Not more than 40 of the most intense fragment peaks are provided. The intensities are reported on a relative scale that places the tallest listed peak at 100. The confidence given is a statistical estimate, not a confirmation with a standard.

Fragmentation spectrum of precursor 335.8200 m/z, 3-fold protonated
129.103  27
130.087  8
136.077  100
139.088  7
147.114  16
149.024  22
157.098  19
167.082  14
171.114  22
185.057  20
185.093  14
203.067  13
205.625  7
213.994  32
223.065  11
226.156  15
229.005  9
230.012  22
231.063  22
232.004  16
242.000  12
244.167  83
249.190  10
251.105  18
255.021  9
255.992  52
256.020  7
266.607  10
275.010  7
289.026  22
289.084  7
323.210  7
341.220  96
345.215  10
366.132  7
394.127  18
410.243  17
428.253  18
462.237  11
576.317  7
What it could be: {"DDYPSSPPK": 0.90}
Share of listed intensity explained: 62%
Protein match: SUMO-conjugating enzyme UBC9 (UBE2I, P63279)
Organism: Homo sapiens
Fragment ions: 129.103 (y1-18); 130.087 (y1-17); 136.077 (imm. Y); 147.114 (y1); 157.098 (PS-28 internal); 167.082 (PS-18 internal); 171.114 (y3(2+)); 185.093 (PS internal); 203.067 (a2); 205.625 (y4-18(2+)); 226.156 (y2-18); 231.063 (b2); 244.167 (y2); 323.210 (y3-18); 341.220 (y3); 366.132 (a3); 394.127 (b3); 410.243 (y4-18); 428.253 (y4)

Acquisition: Sample source (organism): Homo sapiens. Proteolytic enzyme: trypsin. The technique used to fragment the peptides was HCD.